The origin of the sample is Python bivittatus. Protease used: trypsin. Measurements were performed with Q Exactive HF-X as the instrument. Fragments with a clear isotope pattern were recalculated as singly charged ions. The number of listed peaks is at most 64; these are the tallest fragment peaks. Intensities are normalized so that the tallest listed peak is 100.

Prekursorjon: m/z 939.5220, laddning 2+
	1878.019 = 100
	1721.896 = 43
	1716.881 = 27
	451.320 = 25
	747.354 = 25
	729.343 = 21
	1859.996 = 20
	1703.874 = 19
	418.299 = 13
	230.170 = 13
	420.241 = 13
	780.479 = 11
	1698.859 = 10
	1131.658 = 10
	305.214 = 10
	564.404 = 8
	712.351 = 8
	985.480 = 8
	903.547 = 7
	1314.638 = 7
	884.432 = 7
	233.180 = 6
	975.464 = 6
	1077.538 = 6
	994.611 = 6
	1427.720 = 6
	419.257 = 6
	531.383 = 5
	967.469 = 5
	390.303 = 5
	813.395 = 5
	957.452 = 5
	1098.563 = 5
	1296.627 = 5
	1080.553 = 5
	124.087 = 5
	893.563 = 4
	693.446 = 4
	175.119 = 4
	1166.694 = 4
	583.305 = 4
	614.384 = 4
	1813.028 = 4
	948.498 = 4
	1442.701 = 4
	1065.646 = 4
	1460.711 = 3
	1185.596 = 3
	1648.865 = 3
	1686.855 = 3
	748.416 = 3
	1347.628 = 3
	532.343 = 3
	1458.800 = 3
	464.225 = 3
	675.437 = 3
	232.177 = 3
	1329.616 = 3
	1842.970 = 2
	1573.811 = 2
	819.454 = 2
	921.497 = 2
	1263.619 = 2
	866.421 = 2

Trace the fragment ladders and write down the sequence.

The neutral mass calculated from the precursor m/z 939.5220 and charge 2+ is 1877.029 Da.

y-ion series, C-terminus onward, starting at 19.018 (water plus a proton):
y1 451.320: +432.302 = K(+304.21)
y2 564.404: +113.084 = L/I
y3 693.446: +129.042 = E
y4 780.479: +87.033 = S
y5 893.563: +113.084 = L/I
y6 994.611: +101.048 = T
y7 1065.646: +71.035 = A
y8 1166.694: +101.048 = T
y10 1458.800: +292.106 = perhaps E + Y (order unknown)
From the last y ion to the whole peptide (MH+): 419.24 = D with the terminal +304.21

The b series is read from the N-terminus and starts from a proton (1.007):
b1 420.241: +419.234 = D with the terminal +304.21
b2 583.305: +163.064 = Y
b3 712.351: +129.046 = E
b4 813.395: +101.044 = T
b5 884.432: +71.037 = A
b6 985.480: +101.048 = T
b7 1098.563: +113.083 = L/I
b8 1185.596: +87.033 = S
b9 1314.638: +129.042 = E
b10 1427.720: +113.082 = L/I
Step from the final b ion to the whole peptide (MH+ - H2O): 432.31 = K(+304.21)

We match the spectrum to [+304.2071]-DYETATLSEIK[+304.2071], calculated mass 1877.028 Da. These steps cannot tell L from I.

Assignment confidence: near certain
Peak identities: 451.320 is y1; 564.404 is y2; 693.446 is y3; 780.479 is y4; 893.563 is y5; 994.611 is y6; 1065.646 is y7; 1166.694 is y8; 1458.800 is y10; 420.241 is b1; 583.305 is b2; 712.351 is b3; 813.395 is b4; 884.432 is b5; 985.480 is b6; 1098.563 is b7; 1185.596 is b8; 1314.638 is b9; 1427.720 is b10; 675.437 is y3-H2O; 866.421 is b5-H2O; 967.469 is b6-H2O; 1080.553 is b7-H2O; 1296.627 is b9-H2O; 305.214 is whole tag